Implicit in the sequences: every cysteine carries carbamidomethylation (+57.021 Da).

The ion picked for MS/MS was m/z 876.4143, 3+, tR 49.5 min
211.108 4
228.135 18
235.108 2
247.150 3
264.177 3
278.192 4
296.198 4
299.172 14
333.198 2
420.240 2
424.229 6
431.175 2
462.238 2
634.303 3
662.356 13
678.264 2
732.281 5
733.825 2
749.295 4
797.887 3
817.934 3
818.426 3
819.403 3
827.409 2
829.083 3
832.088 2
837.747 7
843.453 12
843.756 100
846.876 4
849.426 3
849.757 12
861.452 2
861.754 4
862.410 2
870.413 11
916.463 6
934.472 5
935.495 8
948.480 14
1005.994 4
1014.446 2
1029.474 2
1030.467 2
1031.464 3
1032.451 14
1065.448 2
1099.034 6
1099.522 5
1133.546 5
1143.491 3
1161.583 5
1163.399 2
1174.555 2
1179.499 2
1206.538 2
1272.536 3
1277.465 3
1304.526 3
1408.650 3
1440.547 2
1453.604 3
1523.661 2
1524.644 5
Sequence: TR[Label:13C(6)]S[Phospho]WDSSSPVDR[Label:13C(6)]PEPEAASPTTR[Label:13C(6)], fairly confident, 90%
Formula: C87[13C]18H166N33O43P | Theoretical neutral mass: 2626.2159 Da | Backbone bonds with an ion: 9 of 22 | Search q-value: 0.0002 | Observed mass: 2626.221 Da | Residues the ladder does not order: T1-R2, P9-D11, P13-E14, P15-R23
Marked peaks:
247.150	b2-NH3
264.177	b2
333.198	b3-H3PO4
431.175	b3
634.303	b5-H3PO4
662.356	y12++
732.281	b5
733.825	b12++
797.887	b14-H3PO4++
817.934	y15++
843.756	prec-H3PO4+++
846.876	b14++
861.452	y16++
870.413	prec-H2O+++
935.495	y9
948.480	y18++
1005.994	y19++
1099.034	y20++
1133.546	y21-H3PO4++
1161.583	y11
1304.526	b11

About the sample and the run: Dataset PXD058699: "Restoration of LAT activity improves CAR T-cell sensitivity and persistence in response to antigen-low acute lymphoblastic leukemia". The specimen is from Homo sapiens. Conditions of this sample: strain: Jurkat (CD22BBz CAR clone) co-incubated with NALM6; material: cells; time: 15 min co-incubation; extract: phosphopeptides (TiO2 and Fe-NTA enrichment); fraction: high pH fraction 6. Proteins were digested with trypsin. Mass spectrometer Q Exactive HF-X, fragmentation HCD.